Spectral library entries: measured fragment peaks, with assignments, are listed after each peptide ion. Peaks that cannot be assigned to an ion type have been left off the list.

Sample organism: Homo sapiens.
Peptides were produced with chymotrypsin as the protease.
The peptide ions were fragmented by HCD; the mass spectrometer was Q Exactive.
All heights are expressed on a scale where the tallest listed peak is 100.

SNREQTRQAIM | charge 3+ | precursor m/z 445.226
picco 150.058 int. 53 (y1)
picco 202.082 int. 1 (b2)
picco 263.142 int. 1 (y2)
picco 358.182 int. 1 (b3)
picco 436.720 int. 11 (b7(2+))
picco 492.238 int. 4 (b8-NH3(2+))
picco 500.749 int. 30 (b8(2+))
picco 527.262 int. 3 (b9-H2O(2+))
picco 527.754 int. 6 (b9-NH3(2+))
picco 536.268 int. 100 (b9(2+))
picco 592.810 int. 36 (b10(2+))
picco 855.398 int. 1 (b7-NH3)
picco 1054.503 int. 2 (b9-NH3)
picco 1071.528 int. 2 (b9)
How sure: confident, 99%

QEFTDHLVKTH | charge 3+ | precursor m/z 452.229
picco 120.081 int. 100 (Imm-F)
picco 129.066 int. 8 (y2(2+))
picco 156.077 int. 94 (y1)
picco 221.128 int. 6 (int. FT-CO)
picco 230.113 int. 9 (a2)
picco 231.111 int. 6 (int. FT-H2O)
picco 239.113 int. 18 (y2-H2O)
picco 240.098 int. 11 (b2-H2O)
picco 241.082 int. 18 (b2-NH3)
picco 249.123 int. 6 (int. FT)
picco 251.150 int. 7 (int. HL)
picco 253.093 int. 9 (int. DH)
picco 257.124 int. 39 (y2)
picco 299.189 int. 5 (y5(2+))
picco 354.140 int. 9 (int. TDH)
picco 358.713 int. 5 (y6-H2O(2+))
picco 366.529 int. 10 (y9(3+))
picco 367.207 int. 5 (y3-H2O)
picco 367.718 int. 42 (y6(2+))
picco 370.653 int. 34 (b6-H2O(2+))
picco 385.219 int. 20 (y3)
picco 416.227 int. 6 (y7-H2O(2+))
picco 425.232 int. 22 (y7(2+))
picco 427.192 int. 7 (b7-H2O(2+))
picco 442.306 int. 6 (int. LVKT)
picco 446.226 int. 38 (parent-H2O(3+))
picco 466.280 int. 7 (y4-H2O)
picco 466.752 int. 17 (y8-H2O(2+))
picco 475.756 int. 59 (y8(2+))
picco 484.288 int. 37 (y4)
picco 501.209 int. 5 (int. FTDH)
picco 540.283 int. 15 (y9-H2O(2+))
picco 549.290 int. 42 (y9(2+))
picco 579.362 int. 5 (y5-H2O)
picco 597.372 int. 30 (y5)
picco 600.311 int. 5 (b10(2+))
picco 603.240 int. 38 (b5-H2O)
picco 604.801 int. 7 (y10-H2O(2+))
picco 740.298 int. 13 (b6-H2O)
picco 741.289 int. 8 (b6-NH3)
How sure: confident, 99%

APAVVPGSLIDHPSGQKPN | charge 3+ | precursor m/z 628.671
picco 141.102 int. 28 (a2)
picco 143.118 int. 7 (int. AV-CO)
picco 155.081 int. 4 (int. PG)
picco 169.097 int. 51 (b2)
picco 171.113 int. 10 (int. AV)
picco 213.087 int. 4 (y2-NH3)
picco 230.113 int. 67 (y2)
picco 240.134 int. 41 (b3)
picco 242.113 int. 6 (int. PGS)
picco 268.165 int. 40 (int. PAV)
picco 270.181 int. 4 (int. AVV)
picco 311.208 int. 31 (a4)
picco 339.203 int. 47 (b4)
picco 355.198 int. 8 (int. PGSL)
picco 358.208 int. 5 (y3)
picco 364.191 int. 4 (y7(2+))
picco 367.234 int. 17 (int. PAVV)
picco 410.276 int. 17 (a5)
picco 438.271 int. 18 (b5)
picco 468.284 int. 6 (int. PGSLI)
picco 498.268 int. 11 (int. PSGQK)
picco 543.290 int. 4 (y5)
picco 583.310 int. 14 (int. PGSLID)
picco 604.993 int. 5 (y18(3+))
picco 646.832 int. 4 (y12(2+))
picco 675.343 int. 7 (y13(2+))
picco 710.342 int. 5 (y7-NH3)
picco 714.866 int. 7 (y14-H2O(2+))
picco 715.359 int. 24 (y14-NH3(2+))
picco 723.870 int. 100 (y14(2+))
picco 727.373 int. 27 (y7)
picco 764.894 int. 7 (y15-NH3(2+))
picco 773.405 int. 23 (y15(2+))
picco 819.432 int. 4 (b17-NH3(2+))
picco 822.938 int. 5 (y16(2+))
picco 858.456 int. 4 (y17(2+))
picco 864.433 int. 13 (y8)
picco 979.459 int. 10 (y9)
picco 1446.735 int. 7 (y14)
How sure: confident, 99%

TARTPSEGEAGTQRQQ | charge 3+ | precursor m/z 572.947
picco 130.050 int. 25 (y1-NH3)
picco 145.097 int. 13 (a2)
picco 147.077 int. 39 (y1)
picco 159.077 int. 13 (int. GT)
picco 173.092 int. 8 (b2)
picco 187.071 int. 33 (int. EG)
picco 258.108 int. 11 (y2-NH3)
picco 330.673 int. 8 (y5(2+))
picco 350.179 int. 20 (y6-H2O(2+))
picco 363.181 int. 10 (b7-H2O(2+))
picco 385.698 int. 26 (y7-H2O(2+))
picco 400.699 int. 13 (b8(2+))
picco 414.209 int. 10 (y3-NH3)
picco 430.241 int. 13 (b4)
picco 431.237 int. 28 (y3)
picco 456.216 int. 13 (b9-H2O(2+))
picco 465.218 int. 34 (b9(2+))
picco 478.723 int. 11 (y9-H2O(2+))
picco 491.734 int. 12 (b10-H2O(2+))
picco 500.729 int. 8 (b10(2+))
picco 542.266 int. 11 (y4-NH3)
picco 559.295 int. 42 (y4)
picco 596.313 int. 11 (b6-H2O)
picco 614.327 int. 23 (b6)
picco 660.339 int. 26 (y5)
picco 699.351 int. 39 (y6-H2O)
picco 700.341 int. 19 (y6-NH3)
picco 717.361 int. 100 (y6)
picco 743.367 int. 55 (b7)
picco 770.391 int. 16 (y7-H2O)
picco 785.877 int. 12 (b15(2+))
picco 788.406 int. 50 (y7)
picco 800.387 int. 57 (b8)
picco 901.438 int. 13 (a9)
picco 929.433 int. 71 (b9)
picco 972.475 int. 10 (a10)
picco 974.460 int. 10 (y9)
picco 1000.466 int. 15 (b10)
How sure: confident, 99%

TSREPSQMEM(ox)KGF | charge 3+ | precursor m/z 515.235
picco 120.081 int. 100 (Imm-F)
picco 166.086 int. 74 (y1)
picco 205.097 int. 39 (y2-H2O)
picco 286.144 int. 44 (b5(2+))
picco 351.204 int. 56 (y3)
picco 384.684 int. 30 (b7-H2O(2+))
picco 474.230 int. 73 (b4)
picco 498.235 int. 49 (y4)
picco 609.277 int. 27 (y5-H2O)
picco 627.273 int. 44 (y5)
picco 640.306 int. 72 (b6-H2O)
picco 658.311 int. 62 (b6)
picco 758.316 int. 55 (y6)
picco 786.384 int. 65 (b7)
How sure: confident, 98%

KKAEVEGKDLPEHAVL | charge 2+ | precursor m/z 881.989
picco 209.103 int. 8 (int. HA)
picco 240.170 int. 3 (b2-NH3)
picco 257.197 int. 15 (b2)
picco 308.172 int. 5 (int. HAV)
picco 310.224 int. 3 (b3-H2O)
picco 328.233 int. 7 (b3)
picco 364.162 int. 4 (int. PEH)
picco 435.198 int. 5 (int. PEHA)
picco 439.266 int. 17 (y4)
picco 457.277 int. 10 (b4)
picco 534.267 int. 11 (int. PEHAV)
picco 556.345 int. 17 (b5)
picco 647.353 int. 5 (y6-H2O)
picco 653.854 int. 3 (y12(2+))
picco 665.361 int. 25 (y6)
picco 685.387 int. 17 (b6)
picco 722.380 int. 4 (b13-H2O(2+))
picco 731.388 int. 33 (b13(2+))
picco 742.404 int. 3 (b7)
picco 757.901 int. 8 (b14-H2O(2+))
picco 758.398 int. 10 (b14-NH3(2+))
picco 766.907 int. 96 (b14(2+))
picco 778.446 int. 15 (y7)
picco 807.437 int. 7 (b15-H2O(2+))
picco 807.934 int. 9 (b15-NH3(2+))
picco 816.441 int. 100 (b15(2+))
picco 870.504 int. 9 (b8)
picco 872.984 int. 14 (parent-H2O(2+))
picco 873.484 int. 17 (parent-H2O(2+) 13C)
picco 893.470 int. 6 (y8)
picco 967.521 int. 5 (b9-H2O)
picco 985.531 int. 15 (b9)
picco 1078.588 int. 15 (y10)
picco 1098.615 int. 25 (b10)
picco 1189.612 int. 3 (y11-H2O)
picco 1207.630 int. 12 (y11)
picco 1306.702 int. 10 (y12)
picco 1324.711 int. 13 (b12)
picco 1435.746 int. 6 (y13)
picco 1506.778 int. 15 (y14)
How sure: confident, 99%